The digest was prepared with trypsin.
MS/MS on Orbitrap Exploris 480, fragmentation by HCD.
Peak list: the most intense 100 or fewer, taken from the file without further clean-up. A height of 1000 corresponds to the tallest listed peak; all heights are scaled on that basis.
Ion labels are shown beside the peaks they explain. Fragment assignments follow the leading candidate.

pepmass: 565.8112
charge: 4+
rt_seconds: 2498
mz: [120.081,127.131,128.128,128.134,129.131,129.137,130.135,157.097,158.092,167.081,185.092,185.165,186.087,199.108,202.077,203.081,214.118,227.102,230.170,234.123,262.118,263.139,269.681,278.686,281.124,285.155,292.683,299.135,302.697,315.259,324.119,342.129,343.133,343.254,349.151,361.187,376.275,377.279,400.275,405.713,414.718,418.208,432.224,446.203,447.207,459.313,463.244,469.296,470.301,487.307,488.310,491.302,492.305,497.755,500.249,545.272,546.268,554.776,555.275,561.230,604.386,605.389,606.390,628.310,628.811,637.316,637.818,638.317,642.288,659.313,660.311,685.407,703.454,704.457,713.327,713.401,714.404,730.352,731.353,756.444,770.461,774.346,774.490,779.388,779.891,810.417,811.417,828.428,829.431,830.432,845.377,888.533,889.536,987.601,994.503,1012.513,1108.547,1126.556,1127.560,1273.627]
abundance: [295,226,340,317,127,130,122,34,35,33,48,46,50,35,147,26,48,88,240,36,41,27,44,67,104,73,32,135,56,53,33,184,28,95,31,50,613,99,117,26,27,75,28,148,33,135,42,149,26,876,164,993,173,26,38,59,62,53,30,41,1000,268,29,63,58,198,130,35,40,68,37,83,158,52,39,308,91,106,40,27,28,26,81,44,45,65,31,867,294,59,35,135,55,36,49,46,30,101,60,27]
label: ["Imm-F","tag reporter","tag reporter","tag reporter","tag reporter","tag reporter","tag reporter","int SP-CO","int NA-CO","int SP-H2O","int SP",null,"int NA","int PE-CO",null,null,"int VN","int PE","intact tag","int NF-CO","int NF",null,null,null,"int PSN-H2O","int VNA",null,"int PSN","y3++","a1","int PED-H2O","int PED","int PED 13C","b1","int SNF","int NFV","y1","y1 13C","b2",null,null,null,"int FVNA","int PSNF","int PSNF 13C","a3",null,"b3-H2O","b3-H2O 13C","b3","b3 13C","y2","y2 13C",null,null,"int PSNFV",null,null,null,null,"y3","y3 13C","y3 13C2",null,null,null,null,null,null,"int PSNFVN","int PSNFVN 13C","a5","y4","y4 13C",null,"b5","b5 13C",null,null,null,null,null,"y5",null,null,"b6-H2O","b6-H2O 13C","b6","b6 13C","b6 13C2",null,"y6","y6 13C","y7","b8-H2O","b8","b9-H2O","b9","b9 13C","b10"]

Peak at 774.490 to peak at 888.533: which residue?
The spacing comes out at 114.043. That corresponds to asparagine (N), residue mass 114.043.

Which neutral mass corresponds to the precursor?
2259.216 Da, obtained as 4 × (m/z − 1.00728).

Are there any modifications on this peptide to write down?
Yes, it bears a TMT 6/10/11-plex tag on the N-terminus and a TMT 6/10/11-plex tag on K17.

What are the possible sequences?
(tmt)-IGSPEDPSNFVNAVIDK(tmt) (99%)